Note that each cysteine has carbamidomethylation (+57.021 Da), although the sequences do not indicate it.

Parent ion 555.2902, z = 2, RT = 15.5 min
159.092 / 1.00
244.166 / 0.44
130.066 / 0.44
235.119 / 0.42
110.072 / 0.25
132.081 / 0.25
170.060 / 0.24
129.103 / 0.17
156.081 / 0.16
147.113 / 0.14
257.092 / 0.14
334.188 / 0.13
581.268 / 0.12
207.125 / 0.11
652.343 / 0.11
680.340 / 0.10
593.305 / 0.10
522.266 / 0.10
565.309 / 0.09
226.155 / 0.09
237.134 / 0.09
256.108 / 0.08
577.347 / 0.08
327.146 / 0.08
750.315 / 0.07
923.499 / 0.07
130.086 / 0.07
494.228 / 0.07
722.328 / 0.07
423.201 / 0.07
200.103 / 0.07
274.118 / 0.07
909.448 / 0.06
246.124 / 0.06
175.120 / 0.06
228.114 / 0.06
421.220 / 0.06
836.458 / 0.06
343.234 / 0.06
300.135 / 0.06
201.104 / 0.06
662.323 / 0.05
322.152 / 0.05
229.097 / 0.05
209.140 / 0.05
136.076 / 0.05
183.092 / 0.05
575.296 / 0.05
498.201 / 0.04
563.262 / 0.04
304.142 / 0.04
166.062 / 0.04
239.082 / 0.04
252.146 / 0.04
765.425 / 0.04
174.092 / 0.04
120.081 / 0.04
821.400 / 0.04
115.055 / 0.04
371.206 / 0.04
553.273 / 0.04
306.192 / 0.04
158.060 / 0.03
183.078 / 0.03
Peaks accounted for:
mz,ion
159.092,immonium W
244.166,y2
110.072,immonium H
129.103,y1-H2O
147.113,y1
334.188,int(PHV)
226.155,y2-H2O
256.108,b2-H2O
577.347,y5
327.146,b3-H2O
923.499,y9
130.086,y1-NH3
423.201,int(TSPH)
274.118,b2
246.124,a2
421.220,int(SPHV)
836.458,y8
343.234,y3
322.152,int(SPH)
304.142,int(SPH-H2O)
765.425,y7
Peptide call: WSATSPHVPK, probability 0.99
Modified residues: none | Formula: C51H76N14O14 | Mass error: -0.6 ppm | Cleavages seen: 7 of 9 | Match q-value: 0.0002 | Residues the ladder does not order: T4-S5, P6-H7

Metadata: Proteins were proteolysed with trypsin. MS2 spectra: HCD, acquired on Q Exactive.